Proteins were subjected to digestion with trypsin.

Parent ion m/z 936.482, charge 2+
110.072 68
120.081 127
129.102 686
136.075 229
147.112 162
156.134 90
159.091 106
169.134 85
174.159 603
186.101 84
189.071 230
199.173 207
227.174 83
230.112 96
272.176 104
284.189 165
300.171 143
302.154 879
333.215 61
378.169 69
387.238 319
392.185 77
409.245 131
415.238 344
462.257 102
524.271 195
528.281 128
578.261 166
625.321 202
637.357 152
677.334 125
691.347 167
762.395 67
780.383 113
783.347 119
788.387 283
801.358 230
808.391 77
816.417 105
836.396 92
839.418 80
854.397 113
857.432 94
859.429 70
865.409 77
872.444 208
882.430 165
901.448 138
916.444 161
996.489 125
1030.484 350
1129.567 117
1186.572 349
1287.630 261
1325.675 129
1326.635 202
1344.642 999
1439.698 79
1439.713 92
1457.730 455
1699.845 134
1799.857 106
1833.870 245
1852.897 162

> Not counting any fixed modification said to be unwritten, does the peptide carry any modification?
No.

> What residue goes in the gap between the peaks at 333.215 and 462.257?
Between the peaks lies a gap of 129.042, matching glutamate (E), for which the residue mass is 129.043.

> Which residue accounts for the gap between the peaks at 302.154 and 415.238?
Taking the difference yields 113.084, in agreement with leucine or isoleucine (L/I), residue mass 113.084.

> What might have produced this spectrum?
MGIIIGTGVNGAYYESVK (confident, 99%)

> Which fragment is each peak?
129.102 [y1-H2O] | 136.075 [imm Y] | 147.112 [y1] | 189.071 [b2] | 302.154 [b3] | 333.215 [y3] | 415.238 [b4] | 462.257 [y4] | 625.321 [y5] | 788.387 [y6] | 859.429 [y7] | 916.444 [y8] | 1030.484 [y9] | 1129.567 [y10] | 1186.572 [y11] | 1287.630 [y12] | 1326.635 [y13-H2O] | 1344.642 [y13] | 1439.713 [y14-H2O] | 1457.730 [y14]

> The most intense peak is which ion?
At m/z 1344.642 the ion is y13, which denotes the last 13 residues (GTGVNGAYYESVK), charge 1+.

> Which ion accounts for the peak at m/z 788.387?
Identity of m/z 788.387: y6 - the last 6 residues (YYESVK), charge 1+.

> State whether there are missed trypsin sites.
Zero missed sites.